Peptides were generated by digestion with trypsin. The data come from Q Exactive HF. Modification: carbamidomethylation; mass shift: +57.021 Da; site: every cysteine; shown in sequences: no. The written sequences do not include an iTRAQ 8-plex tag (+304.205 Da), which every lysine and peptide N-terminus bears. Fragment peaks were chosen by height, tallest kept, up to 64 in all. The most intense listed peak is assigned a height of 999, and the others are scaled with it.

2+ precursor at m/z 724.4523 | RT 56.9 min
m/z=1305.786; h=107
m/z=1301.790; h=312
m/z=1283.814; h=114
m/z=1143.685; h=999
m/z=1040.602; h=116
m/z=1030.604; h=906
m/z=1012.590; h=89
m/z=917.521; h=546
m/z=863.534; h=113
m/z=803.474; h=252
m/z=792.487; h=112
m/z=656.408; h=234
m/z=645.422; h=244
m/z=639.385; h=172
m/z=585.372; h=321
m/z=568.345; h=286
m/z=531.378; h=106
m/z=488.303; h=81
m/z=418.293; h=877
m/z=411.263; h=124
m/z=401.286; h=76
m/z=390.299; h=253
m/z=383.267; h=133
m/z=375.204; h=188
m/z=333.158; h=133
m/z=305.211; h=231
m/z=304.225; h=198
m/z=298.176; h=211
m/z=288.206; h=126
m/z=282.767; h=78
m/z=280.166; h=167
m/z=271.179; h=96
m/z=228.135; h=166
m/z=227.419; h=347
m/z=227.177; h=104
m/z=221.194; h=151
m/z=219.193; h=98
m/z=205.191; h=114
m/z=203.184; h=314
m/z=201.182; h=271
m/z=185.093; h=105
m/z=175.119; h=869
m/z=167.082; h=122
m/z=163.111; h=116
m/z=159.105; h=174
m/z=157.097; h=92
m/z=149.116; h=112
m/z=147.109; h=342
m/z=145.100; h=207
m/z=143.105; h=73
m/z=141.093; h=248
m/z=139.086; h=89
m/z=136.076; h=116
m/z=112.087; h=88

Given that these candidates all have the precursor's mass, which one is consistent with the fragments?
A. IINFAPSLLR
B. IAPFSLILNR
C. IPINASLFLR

IINFAPSLLR (A). Count the b and y ions that match: 13 for A, 3 for B and 4 for C.

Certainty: confident, 99%
Marked peaks: 112.087 = immonium R-NH3, 157.097 = internal-PS-CO, 167.082 = internal-PS-H2O, 175.119 = y1, 185.093 = internal-PS, 227.177 = internal-LL, 228.135 = internal-IN, 271.179 = y2-NH3, 280.166 = internal-PSL-H2O, 288.206 = y2, 298.176 = internal-PSL, 305.211 = intact tag, 333.158 = internal-NFA, 375.204 = internal-INF, 390.299 = a1, 401.286 = y3, 418.293 = b1, 531.378 = b2, 568.345 = y5-NH3, 585.372 = y5, 639.385 = y6-NH3, 645.422 = b3, 656.408 = y6, 792.487 = b4, 803.474 = y7, 863.534 = b5, 917.521 = y8, 1012.590 = y9-H2O, 1030.604 = y9, 1143.685 = b8-NH3